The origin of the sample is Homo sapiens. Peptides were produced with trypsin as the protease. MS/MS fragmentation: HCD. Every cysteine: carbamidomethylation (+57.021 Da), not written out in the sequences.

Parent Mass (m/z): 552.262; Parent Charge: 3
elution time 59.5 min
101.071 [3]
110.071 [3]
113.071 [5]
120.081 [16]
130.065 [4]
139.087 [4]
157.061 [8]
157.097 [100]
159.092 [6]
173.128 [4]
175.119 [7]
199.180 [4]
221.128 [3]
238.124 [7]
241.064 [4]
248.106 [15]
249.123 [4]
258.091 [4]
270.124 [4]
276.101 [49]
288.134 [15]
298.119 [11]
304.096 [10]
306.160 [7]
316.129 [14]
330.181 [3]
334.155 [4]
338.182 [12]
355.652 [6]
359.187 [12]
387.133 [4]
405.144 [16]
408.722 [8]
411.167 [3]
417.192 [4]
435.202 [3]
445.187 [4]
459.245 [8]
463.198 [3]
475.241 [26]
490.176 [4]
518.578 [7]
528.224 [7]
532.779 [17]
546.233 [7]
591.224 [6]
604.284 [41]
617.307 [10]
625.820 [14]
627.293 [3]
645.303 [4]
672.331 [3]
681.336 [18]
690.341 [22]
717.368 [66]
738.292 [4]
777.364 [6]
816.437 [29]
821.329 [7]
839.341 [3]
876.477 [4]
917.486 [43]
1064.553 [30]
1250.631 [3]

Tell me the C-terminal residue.
R, that is, arginine.

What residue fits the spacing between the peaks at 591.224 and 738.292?
The residue matching the gap of 147.068 is phenylalanine (F), residue mass 147.068.

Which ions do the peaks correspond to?
110.071 immonium H | 120.081 immonium F | 159.092 immonium W | 175.119 y1 | 221.128 internal-FT-CO | 238.124 y3++ | 248.106 a2 | 249.123 internal-FT | 258.091 b2-H2O | 276.101 b2 | 288.134 internal-EW-CO | 298.119 internal-EW-H2O | 306.160 internal-WF-CO | 316.129 internal-EW | 334.155 internal-WF | 338.182 y2 | 359.187 y5++ | 387.133 b3-H2O | 405.144 b3 | 408.722 y6++ | 417.192 internal-WFT-H2O | 435.202 internal-WFT | 445.187 internal-EWF-H2O | 459.245 y7++ | 463.198 internal-EWF | 475.241 y3 | 532.779 y8++ | 591.224 b4 | 604.284 y4 | 617.307 y9-NH3++ | 625.820 y9++ | 681.336 y10-H2O++ | 690.341 y10++ | 717.368 y5 | 738.292 b5 | 816.437 y6 | 821.329 b6-H2O | 839.341 b6 | 917.486 y7 | 1064.553 y8 | 1250.631 y9

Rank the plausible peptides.
#1 [+43.0058]-TMEWFTVLEHYR, probability 99%

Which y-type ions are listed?
y1, y2, y3, y4, y5, y6, y7, y8, y9 and y10.

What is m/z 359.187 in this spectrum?
m/z 359.187 corresponds to y5++, i.e. the last 5 residues (LEHYR), charge 2+.

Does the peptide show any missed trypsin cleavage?
None.